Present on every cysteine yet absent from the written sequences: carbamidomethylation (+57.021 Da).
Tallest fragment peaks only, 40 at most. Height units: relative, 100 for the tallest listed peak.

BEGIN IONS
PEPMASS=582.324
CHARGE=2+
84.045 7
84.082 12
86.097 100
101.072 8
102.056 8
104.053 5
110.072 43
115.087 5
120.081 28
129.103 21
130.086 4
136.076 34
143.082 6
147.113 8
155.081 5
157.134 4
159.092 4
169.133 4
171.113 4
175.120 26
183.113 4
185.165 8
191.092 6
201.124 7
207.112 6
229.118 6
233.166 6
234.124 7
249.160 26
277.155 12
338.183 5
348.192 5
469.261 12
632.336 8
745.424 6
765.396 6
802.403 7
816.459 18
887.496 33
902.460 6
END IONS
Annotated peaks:
| m/z | ion |
|---|---|
| 175.120 | y1 |
| 632.336 | y5 |
| 745.424 | y6 |
| 816.459 | y7 |
| 887.496 | y8 |
| 277.155 | b2 |
| 348.192 | b3 |
| 249.160 | a2 |
| 115.087 | int. AA-CO |
| 143.082 | int. AA |
| 84.045 | imm. Q-NH3 |
| 86.097 | imm. L/I |
| 101.072 | imm. Q |
| 136.076 | imm. Y |
Peptide candidates:
1. LYAAIQDTLR [99%]
Modified residues: none
Monoisotopic mass: 1162.6346 Da
Intensity explained: 55%
Bonds covered: 5 of 9
Precursor neutral mass: 1162.633 Da
Order taken from the database: L1-Y2, Q6-L9

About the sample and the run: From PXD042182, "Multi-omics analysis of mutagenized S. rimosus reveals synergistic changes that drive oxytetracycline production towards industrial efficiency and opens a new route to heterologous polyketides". The biological source of the sample is Streptomyces rimosus subsp. rimosus. Sample details: material: cells. Digestion enzyme: trypsin. The mass spectrometer used for acquisition was Q Exactive HF. Multiply charged fragments may be listed at their singly charged m/z, since the data were charge-deconvoluted.